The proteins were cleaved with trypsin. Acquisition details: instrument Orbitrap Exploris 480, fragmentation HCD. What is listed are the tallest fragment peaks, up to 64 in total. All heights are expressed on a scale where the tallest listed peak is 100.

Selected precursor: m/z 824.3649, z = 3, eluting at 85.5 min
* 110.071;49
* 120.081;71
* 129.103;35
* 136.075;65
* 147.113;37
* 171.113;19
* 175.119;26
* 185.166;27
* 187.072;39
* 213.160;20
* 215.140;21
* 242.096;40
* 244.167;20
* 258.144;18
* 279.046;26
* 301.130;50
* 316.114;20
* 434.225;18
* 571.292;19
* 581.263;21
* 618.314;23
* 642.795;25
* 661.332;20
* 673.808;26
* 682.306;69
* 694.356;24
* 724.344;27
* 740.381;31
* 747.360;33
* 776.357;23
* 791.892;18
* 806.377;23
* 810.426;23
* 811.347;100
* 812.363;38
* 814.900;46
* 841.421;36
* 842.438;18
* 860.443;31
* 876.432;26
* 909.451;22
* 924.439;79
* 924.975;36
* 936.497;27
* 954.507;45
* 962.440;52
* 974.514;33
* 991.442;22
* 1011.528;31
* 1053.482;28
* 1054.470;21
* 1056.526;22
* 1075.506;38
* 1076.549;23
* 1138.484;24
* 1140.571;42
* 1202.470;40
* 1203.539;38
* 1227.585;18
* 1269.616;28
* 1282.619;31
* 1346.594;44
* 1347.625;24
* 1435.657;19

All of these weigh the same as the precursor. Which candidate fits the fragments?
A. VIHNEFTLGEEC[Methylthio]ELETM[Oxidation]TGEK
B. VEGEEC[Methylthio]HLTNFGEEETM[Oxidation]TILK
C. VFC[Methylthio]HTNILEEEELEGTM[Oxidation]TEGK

Answer A: VIHNEFTLGEEC[Methylthio]ELETM[Oxidation]TGEK. For the b and y ions, the match counts are 15 for A, 1 for B and 4 for C.

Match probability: 0.99
Ions assigned: 110.071 is imm(H) | 120.081 is imm(F) | 129.103 is y1-H2O | 147.113 is y1 | 185.166 is a2 | 213.160 is b2 | 258.144 is y2-H2O | 316.114 is int GEE | 434.225 is y4 | 581.263 is y5 | 618.314 is y6-CH4SO | 682.306 is y6 | 740.381 is b6 | 811.347 is y7 | 841.421 is b7 | 860.443 is y8-CH4SO | 924.439 is y8 | 936.497 is b8-H2O | 954.507 is b8 | 1011.528 is b9 | 1053.482 is y9 | 1138.484 is y10-CH4SO | 1140.571 is b10 | 1202.470 is y10 | 1269.616 is b11